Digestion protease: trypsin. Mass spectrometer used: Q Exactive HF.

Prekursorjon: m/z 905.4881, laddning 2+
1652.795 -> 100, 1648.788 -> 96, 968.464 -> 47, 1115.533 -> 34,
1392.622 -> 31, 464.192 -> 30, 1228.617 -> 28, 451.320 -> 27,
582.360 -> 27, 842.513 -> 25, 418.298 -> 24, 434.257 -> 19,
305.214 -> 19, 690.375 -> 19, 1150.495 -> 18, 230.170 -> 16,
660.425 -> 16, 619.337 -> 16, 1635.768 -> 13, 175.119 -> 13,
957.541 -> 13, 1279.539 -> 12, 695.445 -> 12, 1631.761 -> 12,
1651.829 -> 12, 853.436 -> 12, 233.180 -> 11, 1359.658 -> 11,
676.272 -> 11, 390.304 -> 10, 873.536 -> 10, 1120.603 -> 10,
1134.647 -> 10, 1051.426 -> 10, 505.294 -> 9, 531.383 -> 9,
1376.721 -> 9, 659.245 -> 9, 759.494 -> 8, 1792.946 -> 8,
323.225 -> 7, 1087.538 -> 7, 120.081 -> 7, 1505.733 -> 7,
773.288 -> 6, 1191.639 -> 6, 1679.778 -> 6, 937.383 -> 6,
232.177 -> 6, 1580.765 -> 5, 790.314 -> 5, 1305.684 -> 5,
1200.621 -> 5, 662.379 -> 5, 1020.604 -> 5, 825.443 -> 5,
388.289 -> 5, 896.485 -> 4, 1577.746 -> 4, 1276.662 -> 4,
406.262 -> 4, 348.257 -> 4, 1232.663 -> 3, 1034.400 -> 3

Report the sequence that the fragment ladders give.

The precursor at m/z 905.4881 with charge 2+ has a neutral mass of 1808.962 Da.

y ladder from the C-terminus, baseline water + proton = 19.018:
y1 451.320: +432.302 = K(+304.21)
y2 582.360: +131.040 = M
y3 695.445: +113.085 = L/I
y4 842.513: +147.068 = F
y5 957.541: +115.028 = D
y6 1120.603: +163.062 = Y
y7 1191.639: +71.036 = A
y8 1305.684: +114.045 = N
y9 1376.721: +71.037 = A
From the end of the y ladder to the whole peptide (MH+): 433.25 = E with the terminal +304.21

From a start of one proton (1.007), the b ions read from the N-terminal end:
b1 434.257: +433.250 = E with the terminal +304.21
b2 505.294: +71.037 = A
b3 619.337: +114.043 = N
b4 690.375: +71.038 = A
b5 853.436: +163.061 = Y
b6 968.464: +115.028 = D
b7 1115.533: +147.069 = F
b8 1228.617: +113.084 = L/I
b9 1359.658: +131.041 = M
From the last b ion to the whole peptide (MH+ - H2O): 432.30 = K(+304.21)

With a calculated mass of 1808.963 Da, [+304.2071]-EANAYDFIMK[+304.2071] is the matched peptide. The ladders do not distinguish L from I.

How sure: firm
Annotation: 120.081 imm(F); 305.214 tag ion; 406.262 a1; 434.257 b1; 451.320 y1; 505.294 b2; 582.360 y2; 619.337 b3; 662.379 a4; 690.375 b4; 695.445 y3; 825.443 a5; 842.513 y4; 853.436 b5; 896.485 precursor-H2O^2; 957.541 y5; 968.464 b6; 1087.538 a7; 1115.533 b7; 1120.603 y6; 1191.639 y7; 1200.621 a8; 1228.617 b8; 1305.684 y8; 1359.658 b9; 1376.721 y9